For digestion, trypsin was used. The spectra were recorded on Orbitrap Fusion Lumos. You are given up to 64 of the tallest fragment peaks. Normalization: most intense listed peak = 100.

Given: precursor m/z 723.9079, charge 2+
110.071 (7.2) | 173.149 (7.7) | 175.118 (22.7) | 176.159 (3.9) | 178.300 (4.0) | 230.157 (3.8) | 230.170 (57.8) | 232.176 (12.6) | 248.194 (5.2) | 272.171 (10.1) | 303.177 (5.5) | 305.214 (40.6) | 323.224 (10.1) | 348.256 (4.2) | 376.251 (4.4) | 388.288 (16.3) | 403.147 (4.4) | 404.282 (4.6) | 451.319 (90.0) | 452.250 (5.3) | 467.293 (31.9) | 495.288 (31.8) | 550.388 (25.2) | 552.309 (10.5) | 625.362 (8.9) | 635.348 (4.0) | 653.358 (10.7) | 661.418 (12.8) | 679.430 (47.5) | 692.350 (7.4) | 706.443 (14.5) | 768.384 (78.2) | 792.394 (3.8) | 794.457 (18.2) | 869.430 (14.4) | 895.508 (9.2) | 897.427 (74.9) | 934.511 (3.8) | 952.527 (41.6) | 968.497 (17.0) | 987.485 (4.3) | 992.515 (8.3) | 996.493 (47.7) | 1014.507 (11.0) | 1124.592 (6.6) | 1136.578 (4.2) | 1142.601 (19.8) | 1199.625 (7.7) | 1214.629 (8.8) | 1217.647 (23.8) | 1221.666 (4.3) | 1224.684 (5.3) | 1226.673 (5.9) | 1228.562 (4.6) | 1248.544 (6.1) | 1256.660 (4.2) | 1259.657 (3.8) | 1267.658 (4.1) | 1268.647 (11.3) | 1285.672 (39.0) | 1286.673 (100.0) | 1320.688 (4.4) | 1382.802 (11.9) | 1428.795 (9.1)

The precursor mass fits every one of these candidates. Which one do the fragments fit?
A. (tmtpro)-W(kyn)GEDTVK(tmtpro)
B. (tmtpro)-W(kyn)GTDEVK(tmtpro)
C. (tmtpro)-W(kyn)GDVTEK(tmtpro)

(B)
The b and y ions that match come to 8 for A, 12 for B and 6 for C.

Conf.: 90%
Annotated peaks:
- tag ion, 305.21
- GTDE internal, 403.15
- y1+, 451.32
- a1+, 467.29
- b1+, 495.29
- y2+, 550.39
- b2+, 552.31
- a3+, 625.36
- b3-H2O+, 635.35
- b3+, 653.36
- y3-H2O+, 661.42
- y3+, 679.43
- b4+, 768.38
- y4+, 794.46
- a5+, 869.43
- y5+, 895.51
- b5+, 897.43
- y6-H2O+, 934.51
- y6+, 952.53
- a6+, 968.50
- b6+, 996.49